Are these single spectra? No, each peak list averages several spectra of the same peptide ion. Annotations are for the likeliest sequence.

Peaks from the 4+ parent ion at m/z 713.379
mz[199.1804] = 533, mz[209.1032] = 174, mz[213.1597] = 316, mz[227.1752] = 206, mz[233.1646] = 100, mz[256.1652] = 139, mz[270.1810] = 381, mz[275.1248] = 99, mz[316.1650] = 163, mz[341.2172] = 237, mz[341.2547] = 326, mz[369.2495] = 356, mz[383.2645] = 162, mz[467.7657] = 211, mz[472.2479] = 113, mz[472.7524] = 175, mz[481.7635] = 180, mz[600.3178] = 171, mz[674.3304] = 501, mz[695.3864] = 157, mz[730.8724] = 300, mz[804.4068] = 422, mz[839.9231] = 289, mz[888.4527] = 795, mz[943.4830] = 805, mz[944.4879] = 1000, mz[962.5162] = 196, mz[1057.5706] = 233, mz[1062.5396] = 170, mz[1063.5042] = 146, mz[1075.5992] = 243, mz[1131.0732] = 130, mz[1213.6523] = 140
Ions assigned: 1063.5042 is y8, 674.3304 is y11²⁺, 730.8724 is y12²⁺, 804.4068 is y13²⁺, 839.9231 is y14²⁺, 888.4527 is y15²⁺, 227.1752 is b2, 341.2172 is b3, 962.5162 is b8, 481.7635 is b8²⁺, 1075.5992 is b9, 472.7524 is b8-H2O²⁺, 199.1804 is a2, 275.1248 is internal HH, 316.1650 is internal PAF
Best match: IINIHHSFLPAFIGARPYHQAYER
Assignment confidence: 90%
PTMs: none
Molecular formula: C134H196N38O32
Monoisotopic mass: 2849.4878 Da
Share of listed intensity explained: 47%
Backbone bonds with an ion: 9 of 23
Protein match: Formyltetrahydrofolate deformylase (purU, P37051)
Position in protein: 185-208
Protein's organism: Escherichia coli
Order taken from the database: I4-F8, G14-R16, P17-R24

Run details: Organism: Escherichia coli. Fragmentation by HCD.